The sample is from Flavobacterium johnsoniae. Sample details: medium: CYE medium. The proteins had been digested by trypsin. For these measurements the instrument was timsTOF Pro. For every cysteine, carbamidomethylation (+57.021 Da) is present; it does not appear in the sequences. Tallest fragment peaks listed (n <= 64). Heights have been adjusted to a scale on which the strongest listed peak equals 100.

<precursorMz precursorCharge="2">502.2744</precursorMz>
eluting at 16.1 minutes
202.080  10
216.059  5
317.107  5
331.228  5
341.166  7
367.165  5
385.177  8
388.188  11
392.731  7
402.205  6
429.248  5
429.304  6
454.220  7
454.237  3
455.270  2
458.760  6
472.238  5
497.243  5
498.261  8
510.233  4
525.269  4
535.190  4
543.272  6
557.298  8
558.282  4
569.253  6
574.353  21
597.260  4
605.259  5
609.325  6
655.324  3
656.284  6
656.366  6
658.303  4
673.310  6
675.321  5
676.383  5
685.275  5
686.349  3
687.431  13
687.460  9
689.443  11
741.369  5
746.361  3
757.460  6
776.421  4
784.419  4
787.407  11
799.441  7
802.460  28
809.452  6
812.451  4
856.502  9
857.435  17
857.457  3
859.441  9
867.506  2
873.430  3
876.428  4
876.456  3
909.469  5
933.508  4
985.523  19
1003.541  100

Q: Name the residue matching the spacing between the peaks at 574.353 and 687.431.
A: A residue mass of 113.084, that of leucine or isoleucine (L/I), matches the observed gap of 113.078.

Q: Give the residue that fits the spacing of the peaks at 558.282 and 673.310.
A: Difference 115.028, in line with aspartate (D) (residue mass 115.027).

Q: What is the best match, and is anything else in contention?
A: {"SNDIKDLAK": 0.99}

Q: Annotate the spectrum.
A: b2 (202.080); b3 (317.107); y3 (331.228); y7-H2O++ (392.731); y8++ (458.760); DIKD internal (472.238); b5 (558.282); y5 (574.353); b6-NH3 (656.284); b6 (673.310); y6 (687.431); y7 (802.460); b8 (857.435)

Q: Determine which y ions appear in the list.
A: y3, y5, y6, y7 and y8.

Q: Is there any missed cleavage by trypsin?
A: Total missed: 1 (after K5).